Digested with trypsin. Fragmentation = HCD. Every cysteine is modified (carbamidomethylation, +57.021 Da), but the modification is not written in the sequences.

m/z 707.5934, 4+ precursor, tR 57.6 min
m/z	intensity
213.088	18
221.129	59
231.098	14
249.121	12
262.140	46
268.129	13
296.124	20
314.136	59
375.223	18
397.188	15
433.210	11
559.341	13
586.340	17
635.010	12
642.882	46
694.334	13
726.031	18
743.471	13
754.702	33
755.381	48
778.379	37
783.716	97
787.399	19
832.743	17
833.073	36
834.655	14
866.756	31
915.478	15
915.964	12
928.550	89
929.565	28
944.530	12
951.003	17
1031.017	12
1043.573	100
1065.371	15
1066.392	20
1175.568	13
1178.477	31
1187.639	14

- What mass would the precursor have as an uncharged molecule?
  M = (m/z − 1.00728) × 4 = 2826.344 Da.

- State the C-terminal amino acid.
  Lysine, i.e. K.

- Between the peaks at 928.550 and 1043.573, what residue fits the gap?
  Difference 115.023, in line with asparagine (N) with deamidation (residue mass 115.027).

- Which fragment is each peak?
  262.140: y2
375.223: y3
559.341: y5
743.471: y7
928.550: y9
1043.573: y10
586.340: y11++
642.882: y12++
915.478: y17++
951.003: y18++
1031.017: y19++
754.702: y21+++
783.716: y22+++
832.743: y23+++
231.098: b2
213.088: b2-H2O
314.136: b3-H2O
833.073: y23+++ M+1

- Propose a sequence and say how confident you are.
  ETTFSSNCAGCGRDIKN(deam)GQALLALDK
Estimated probability: 98%

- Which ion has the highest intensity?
  It is y10 at m/z 1043.573: the last 10 residues (NGQALLALDK), charge 1+.

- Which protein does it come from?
  Actin-binding LIM protein 1 (ABLIM1, O14639), residues 219 to 244.

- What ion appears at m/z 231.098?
  The identity of the m/z 231.098 peak is b2: the first 2 residues (ET), charge 1+.